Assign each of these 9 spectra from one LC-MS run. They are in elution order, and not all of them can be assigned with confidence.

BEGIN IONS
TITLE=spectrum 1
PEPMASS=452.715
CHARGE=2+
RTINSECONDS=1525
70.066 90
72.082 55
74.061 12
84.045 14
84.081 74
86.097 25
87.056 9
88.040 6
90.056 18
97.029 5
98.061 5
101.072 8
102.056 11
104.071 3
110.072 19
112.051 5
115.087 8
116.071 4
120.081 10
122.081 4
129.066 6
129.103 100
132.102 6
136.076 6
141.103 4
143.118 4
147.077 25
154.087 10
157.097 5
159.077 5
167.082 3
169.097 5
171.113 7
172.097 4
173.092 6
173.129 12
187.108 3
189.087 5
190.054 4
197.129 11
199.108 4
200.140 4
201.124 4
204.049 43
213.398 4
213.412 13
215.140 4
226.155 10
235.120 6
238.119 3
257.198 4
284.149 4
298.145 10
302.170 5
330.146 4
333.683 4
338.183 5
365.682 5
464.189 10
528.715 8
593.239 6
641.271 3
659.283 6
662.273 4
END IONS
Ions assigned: y1 90.056; y2 147.077; b2 201.124; b3 338.183; b6 659.283; b6 2+ 330.146; y2-H2O 129.066; b6-H2O 641.271; a2 173.129; Imm-V 72.082; Imm-L/I 86.097; Imm-H 110.072
Best match: SLHSSM[Oxidation]VGA
Conf.: 75%

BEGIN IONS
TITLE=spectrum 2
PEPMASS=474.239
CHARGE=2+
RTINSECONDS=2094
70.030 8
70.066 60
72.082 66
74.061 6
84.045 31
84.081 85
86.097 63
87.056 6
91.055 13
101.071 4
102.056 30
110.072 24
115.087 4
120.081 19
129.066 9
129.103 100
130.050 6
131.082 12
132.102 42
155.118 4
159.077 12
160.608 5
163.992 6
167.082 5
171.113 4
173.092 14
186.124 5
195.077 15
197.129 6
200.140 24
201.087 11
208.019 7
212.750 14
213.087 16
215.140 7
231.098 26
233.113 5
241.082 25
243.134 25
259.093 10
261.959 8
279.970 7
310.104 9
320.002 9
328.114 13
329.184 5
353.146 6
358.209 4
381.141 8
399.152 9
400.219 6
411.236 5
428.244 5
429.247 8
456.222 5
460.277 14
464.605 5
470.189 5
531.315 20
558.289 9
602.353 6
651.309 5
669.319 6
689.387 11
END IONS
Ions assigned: y1 132.102; y4 460.277; y5 531.315; y6 602.353; y7 689.387; b2 259.093; y2-H2O 243.134; b2-H2O 241.082; b3-H2O 328.114; b4-H2O 399.152; b5-H2O 470.189; b7-H2O 669.319; a1 102.056; a2 231.098; internal KAE 329.184; internal SAAK 358.209; internal AKAE 400.219; Imm-E-H2O 84.045; Imm-K-NH3 84.081; Imm-L/I 86.097
Best match: EESAAKAEL
Conf.: 98%

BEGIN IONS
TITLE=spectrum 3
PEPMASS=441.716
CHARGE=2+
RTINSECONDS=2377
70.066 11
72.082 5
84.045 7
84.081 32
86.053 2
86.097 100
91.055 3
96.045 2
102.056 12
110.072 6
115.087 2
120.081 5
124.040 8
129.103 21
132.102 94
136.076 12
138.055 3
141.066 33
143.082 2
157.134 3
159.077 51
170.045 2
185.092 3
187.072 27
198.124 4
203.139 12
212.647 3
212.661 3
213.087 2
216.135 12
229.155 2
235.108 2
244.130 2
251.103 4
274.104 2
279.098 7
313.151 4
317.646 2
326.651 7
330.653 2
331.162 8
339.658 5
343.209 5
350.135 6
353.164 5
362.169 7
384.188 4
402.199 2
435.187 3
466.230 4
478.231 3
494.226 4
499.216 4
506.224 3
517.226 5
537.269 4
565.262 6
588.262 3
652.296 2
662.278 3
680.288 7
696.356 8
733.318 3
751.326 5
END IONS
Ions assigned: y1 132.102; y2 203.139; y6 696.356; b2 187.072; b3 274.104; b4 402.199; b5 517.226; b6 680.288; b7 751.326; b4-H2O 384.188; b5-H2O 499.216; b6-H2O 662.278; b7-H2O 733.318; a2 159.077; a6 652.296; internal SK-H2O 198.124; internal SK 216.135; internal YA 235.108; internal KD 244.130; internal DY-CO 251.103; internal DY 279.098; internal SKD-H2O 313.151; internal SKD 331.162; internal DYA 350.135; internal KDYA 478.231; internal SKDY 494.226; Imm-E-H2O 84.045; Imm-K-NH3 84.081; Imm-L/I 86.097; Imm-E 102.056; Imm-Y 136.076
Best match: GESKDYAL
Conf.: 90%

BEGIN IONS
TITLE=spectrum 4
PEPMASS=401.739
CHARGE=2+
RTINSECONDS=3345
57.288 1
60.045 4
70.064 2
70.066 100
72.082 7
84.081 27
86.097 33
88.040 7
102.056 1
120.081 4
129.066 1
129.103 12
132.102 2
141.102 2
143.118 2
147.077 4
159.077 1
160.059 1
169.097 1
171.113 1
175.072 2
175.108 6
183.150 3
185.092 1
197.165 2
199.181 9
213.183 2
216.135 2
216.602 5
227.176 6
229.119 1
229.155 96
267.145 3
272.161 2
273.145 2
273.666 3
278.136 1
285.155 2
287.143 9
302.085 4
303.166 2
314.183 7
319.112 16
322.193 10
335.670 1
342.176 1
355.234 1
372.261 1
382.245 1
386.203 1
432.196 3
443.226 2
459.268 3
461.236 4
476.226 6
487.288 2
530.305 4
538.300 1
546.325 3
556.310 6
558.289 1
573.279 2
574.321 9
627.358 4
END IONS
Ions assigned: y1 132.102; y2 229.155; b2 175.072; b3 303.166; b5 461.236; b6 574.321; b3-H2O 285.155; b4-H2O 386.203; b5-H2O 443.226; b6-H2O 556.310; a1 60.045; a2 147.077; a6 546.325; internal GI-CO 143.118; internal TG 159.077; internal GI 171.113; internal SK 216.135; internal TGI 272.161; Imm-P 70.066; Imm-K-NH3 84.081; Imm-L/I 86.097
Best match: SSKTGIPL
Conf.: 75%

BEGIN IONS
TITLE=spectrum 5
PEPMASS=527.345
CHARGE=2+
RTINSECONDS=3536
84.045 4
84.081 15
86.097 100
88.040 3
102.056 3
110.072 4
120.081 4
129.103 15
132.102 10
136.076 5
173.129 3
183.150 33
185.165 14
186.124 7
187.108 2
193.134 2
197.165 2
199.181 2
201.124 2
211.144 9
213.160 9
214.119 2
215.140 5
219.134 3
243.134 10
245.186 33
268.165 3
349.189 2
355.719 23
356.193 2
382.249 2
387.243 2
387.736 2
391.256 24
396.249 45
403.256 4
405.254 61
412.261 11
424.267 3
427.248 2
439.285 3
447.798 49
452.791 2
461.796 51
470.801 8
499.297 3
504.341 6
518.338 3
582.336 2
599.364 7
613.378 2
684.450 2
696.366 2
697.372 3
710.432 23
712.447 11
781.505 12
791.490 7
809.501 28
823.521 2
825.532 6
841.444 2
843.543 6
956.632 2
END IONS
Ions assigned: y1 132.102; y2 245.186; y8 843.543; y9 956.632; b2 211.144; b3 268.165; b4 424.267; b6 582.336; b7 710.432; b7 2+ 355.719; b8 809.501; b8 2+ 405.254; b9 2+ 461.796; y8-H2O 825.532; b2-H2O 193.134; b8-H2O 791.490; b8-H2O 2+ 396.249; b9-H2O 2+ 452.791; a2 183.150; a8 781.505; prec-H2O 2+ 518.338; internal VI-CO 185.165; internal VI 213.160; Imm-K-NH3 84.081; Imm-L/I 86.097
Best match: PIGRGTKVIL
Conf.: 98%

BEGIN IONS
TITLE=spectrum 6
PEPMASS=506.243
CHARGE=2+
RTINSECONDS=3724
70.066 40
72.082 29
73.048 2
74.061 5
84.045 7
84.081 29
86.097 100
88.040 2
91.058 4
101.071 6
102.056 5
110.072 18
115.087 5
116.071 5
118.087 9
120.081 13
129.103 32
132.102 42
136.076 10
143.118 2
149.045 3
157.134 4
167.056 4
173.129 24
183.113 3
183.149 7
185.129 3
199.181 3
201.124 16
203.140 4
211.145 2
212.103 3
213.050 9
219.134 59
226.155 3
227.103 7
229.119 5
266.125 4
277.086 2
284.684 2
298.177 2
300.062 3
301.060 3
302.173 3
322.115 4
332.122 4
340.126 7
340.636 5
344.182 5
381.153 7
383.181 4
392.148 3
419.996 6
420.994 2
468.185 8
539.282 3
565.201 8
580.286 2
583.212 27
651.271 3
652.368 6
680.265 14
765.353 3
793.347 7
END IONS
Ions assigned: y1 132.102; y2 219.134; b3 340.126; b4 468.185; b5 583.212; b6 680.265; b6 2+ 340.636; b7 793.347; y2-H2O 201.124; b3-H2O 322.115; b5-H2O 565.201; b6-NH3 2+ 332.122; a7 765.353; internal PI-CO 183.149; internal PI 211.145; internal HQ 266.125; internal PIS 298.177; internal DHQ 381.153; Imm-P 70.066; Imm-Q-NH3 84.045; Imm-L/I 86.097; Imm-D 88.040; Imm-Q 101.071; Imm-H 110.072
Best match: SDHQDPISL
Conf.: 95%

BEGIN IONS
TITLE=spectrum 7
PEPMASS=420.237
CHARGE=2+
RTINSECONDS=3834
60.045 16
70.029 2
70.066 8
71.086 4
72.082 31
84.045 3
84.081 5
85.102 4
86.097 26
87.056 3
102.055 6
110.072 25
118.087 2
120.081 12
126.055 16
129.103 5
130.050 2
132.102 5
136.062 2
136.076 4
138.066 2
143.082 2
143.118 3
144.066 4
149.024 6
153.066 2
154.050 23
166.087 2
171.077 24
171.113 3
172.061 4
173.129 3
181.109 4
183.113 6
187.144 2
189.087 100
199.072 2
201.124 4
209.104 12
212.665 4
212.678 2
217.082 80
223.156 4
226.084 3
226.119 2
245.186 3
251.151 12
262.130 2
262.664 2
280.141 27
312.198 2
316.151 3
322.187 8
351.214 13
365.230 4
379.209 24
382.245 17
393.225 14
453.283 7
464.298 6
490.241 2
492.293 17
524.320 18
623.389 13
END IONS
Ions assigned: y1 132.102; y2 245.186; y3 382.245; y4 453.283; y5 524.320; y5 2+ 262.664; y6 623.389; y6 2+ 312.198; b2 217.082; b3 316.151; b2-H2O 199.072; a1 60.045; a2 189.087; internal AA 143.082; internal VA-CO 143.118; internal VA 171.113; internal AH-CO 181.109; internal AH 209.104; internal HL-CO 223.156; internal HL 251.151; internal AAH 280.141; internal AHL 322.187; internal VAAH 379.209; internal AAHL 393.225; Imm-V 72.082; Imm-E-H2O 84.045; Imm-L/I 86.097; Imm-E 102.055; Imm-H 110.072
Best match: SEVAAHLL
Conf.: 95%

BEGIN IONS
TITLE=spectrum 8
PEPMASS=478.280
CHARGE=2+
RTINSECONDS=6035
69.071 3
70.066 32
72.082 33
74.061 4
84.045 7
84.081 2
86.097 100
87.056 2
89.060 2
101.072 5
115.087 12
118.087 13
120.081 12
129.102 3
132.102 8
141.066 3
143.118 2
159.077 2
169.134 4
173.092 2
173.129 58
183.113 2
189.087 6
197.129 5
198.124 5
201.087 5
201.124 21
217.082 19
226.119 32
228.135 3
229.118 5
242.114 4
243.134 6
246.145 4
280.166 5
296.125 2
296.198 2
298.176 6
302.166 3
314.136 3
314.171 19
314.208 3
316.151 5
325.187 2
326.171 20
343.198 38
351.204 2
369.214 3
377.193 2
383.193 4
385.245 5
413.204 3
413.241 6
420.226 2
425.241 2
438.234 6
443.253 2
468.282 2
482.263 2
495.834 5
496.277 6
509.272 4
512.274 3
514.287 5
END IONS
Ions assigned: y1 118.087; y2 246.145; y3 343.198; b2 201.124; b3 314.208; b4 443.253; b5 514.287; y2-H2O 228.135; y2-NH3 229.118; y3-H2O 325.187; y3-NH3 326.171; b2-H2O 183.113; b3-H2O 296.198; b4-H2O 425.241; b5-H2O 496.277; a2 173.129; internal VP-CO 169.134; internal EA-CO 173.092; internal VP 197.129; internal PQ-CO 198.124; internal EA 201.087; internal PQ 226.119; internal LE 243.134; internal LEA 314.171; internal LEAV 413.241; Imm-P 70.066; Imm-V 72.082; Imm-E-H2O 84.045; Imm-L/I 86.097; Imm-Q 101.072
Best match: SILEAVPQV
Conf.: 99%

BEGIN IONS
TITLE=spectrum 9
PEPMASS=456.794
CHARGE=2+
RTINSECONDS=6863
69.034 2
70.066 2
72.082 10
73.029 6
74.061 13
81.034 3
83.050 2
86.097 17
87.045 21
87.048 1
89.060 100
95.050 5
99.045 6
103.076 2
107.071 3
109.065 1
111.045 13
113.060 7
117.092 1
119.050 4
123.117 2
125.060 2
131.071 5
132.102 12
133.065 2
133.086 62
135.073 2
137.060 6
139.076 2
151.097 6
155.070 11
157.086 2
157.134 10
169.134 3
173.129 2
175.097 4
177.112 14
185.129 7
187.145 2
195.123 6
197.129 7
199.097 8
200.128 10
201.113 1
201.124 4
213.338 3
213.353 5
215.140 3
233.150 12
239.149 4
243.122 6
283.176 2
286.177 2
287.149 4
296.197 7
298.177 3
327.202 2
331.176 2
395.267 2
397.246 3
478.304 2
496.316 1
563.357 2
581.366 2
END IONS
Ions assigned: nothing assigned
Best match: no confident match

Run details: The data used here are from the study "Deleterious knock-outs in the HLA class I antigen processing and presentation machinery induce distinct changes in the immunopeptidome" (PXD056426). Derived from Homo sapiens. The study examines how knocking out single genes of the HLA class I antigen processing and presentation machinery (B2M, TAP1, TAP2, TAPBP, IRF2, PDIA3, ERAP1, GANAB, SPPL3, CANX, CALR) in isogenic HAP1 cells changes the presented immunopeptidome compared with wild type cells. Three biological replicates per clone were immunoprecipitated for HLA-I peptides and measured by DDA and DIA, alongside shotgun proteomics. Conditions of this sample: strain: HAP1; material: cultured cells; extract: HLA class I immunopeptides (W6/32 immunoprecipitation). Digestion protocol: none (no protease). Mass spectrometer: Q Exactive HF. Fragmentation method: HCD.